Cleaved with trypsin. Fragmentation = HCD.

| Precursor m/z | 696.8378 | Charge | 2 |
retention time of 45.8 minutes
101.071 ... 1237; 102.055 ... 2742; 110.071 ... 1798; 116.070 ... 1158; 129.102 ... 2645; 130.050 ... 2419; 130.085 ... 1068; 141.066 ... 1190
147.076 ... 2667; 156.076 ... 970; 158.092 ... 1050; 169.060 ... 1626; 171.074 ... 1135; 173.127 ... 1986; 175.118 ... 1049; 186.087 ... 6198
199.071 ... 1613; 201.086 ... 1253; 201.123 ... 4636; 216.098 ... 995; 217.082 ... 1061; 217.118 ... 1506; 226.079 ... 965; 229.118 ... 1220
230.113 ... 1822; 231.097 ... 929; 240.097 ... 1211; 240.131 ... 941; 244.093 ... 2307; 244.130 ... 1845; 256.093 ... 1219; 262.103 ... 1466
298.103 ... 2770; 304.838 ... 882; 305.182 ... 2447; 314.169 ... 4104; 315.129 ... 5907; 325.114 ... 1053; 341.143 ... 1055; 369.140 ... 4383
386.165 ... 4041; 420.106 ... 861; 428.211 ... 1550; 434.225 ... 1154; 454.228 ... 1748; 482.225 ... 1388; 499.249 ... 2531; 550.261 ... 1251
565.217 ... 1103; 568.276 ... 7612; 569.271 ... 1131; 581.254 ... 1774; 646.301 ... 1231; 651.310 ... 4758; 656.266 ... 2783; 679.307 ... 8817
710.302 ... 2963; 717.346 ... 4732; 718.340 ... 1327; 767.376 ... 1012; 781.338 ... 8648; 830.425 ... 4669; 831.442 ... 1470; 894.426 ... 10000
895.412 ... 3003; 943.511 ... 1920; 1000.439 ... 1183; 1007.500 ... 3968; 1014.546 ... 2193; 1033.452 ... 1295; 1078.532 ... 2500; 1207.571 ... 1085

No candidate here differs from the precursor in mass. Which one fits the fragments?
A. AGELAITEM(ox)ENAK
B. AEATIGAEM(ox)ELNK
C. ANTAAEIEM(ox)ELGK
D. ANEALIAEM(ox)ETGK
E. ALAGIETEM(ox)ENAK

Option D. Matches (b and y ions) = 1 for A, 1 for B, 2 for C, 13 for D and 0 for E.

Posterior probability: 0.99
Assigned peaks: 102.055: imm E | 129.102: y(1)-H2O | 130.085: y(1)-NH3 | 158.092: a(2) | 169.060: b(2)-NH3 | 186.087: b(2) | 298.103: b(3)-NH3 | 305.182: y(3) | 314.169: internal EAL | 315.129: b(3) | 369.140: b(4)-NH3 | 386.165: b(4) | 428.211: internal NEAL | 434.225: y(4) | 482.225: b(5)-NH3 | 499.249: b(5) | 581.254: y(5) | 646.301: y(6)-CH4SO | 710.302: y(6) | 781.338: y(7) | 830.425: y(8)-CH4SO | 894.426: y(8) | 943.511: y(9)-CH4SO | 1007.500: y(9) | 1014.546: y(10)-CH4SO | 1078.532: y(10) | 1207.571: y(11)